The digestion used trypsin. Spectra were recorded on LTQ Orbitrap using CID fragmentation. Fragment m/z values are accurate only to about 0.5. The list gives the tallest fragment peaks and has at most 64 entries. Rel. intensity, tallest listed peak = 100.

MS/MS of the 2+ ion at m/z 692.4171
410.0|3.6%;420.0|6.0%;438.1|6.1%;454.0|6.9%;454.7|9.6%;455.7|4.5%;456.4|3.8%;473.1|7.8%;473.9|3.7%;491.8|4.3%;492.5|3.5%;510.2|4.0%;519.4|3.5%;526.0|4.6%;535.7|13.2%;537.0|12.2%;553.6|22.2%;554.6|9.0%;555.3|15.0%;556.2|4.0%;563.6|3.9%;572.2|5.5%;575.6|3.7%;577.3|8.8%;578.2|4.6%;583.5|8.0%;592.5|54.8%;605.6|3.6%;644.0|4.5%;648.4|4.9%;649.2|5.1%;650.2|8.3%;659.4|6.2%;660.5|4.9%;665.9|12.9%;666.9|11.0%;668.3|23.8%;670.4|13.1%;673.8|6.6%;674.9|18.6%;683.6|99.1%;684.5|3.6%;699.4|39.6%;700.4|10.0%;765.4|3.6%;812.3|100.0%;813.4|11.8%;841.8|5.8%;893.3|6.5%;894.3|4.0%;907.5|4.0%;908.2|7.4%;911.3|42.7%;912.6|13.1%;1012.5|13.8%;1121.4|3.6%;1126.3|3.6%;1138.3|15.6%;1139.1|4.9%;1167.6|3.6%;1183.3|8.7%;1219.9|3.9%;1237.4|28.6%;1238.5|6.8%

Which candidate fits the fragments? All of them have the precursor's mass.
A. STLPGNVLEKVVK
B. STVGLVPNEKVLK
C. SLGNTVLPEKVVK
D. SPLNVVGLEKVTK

C, which is SLGNTVLPEKVVK.

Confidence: 99%
Peak labels: y_6 (699.4), y_7 +L (812.3), y_9 +TV (1012.5), y_10^2 +N (563.6), y_11 +G (1183.3), y_11^2 (592.5), b_6 (572.2), b_11 (1138.3), b_12 +V (1237.4), b_7-NH3 (668.3), b_11-NH3 (1121.4), y_8 or b_9 (911.3), prec-H2O^2 (683.6), y_6 M+1 (700.4), y_7 M+1 (813.4), b_11 M+1 (1139.1), b_12 M+1 (1238.5)